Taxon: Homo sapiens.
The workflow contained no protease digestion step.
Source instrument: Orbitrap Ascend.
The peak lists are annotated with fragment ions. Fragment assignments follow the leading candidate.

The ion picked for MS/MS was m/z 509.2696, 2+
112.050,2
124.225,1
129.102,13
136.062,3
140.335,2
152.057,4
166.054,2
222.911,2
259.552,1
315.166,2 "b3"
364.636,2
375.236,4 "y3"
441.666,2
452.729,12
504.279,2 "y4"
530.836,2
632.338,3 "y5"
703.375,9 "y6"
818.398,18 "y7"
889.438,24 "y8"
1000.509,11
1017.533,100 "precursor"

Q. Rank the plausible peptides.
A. KADAQESRL, probability 99%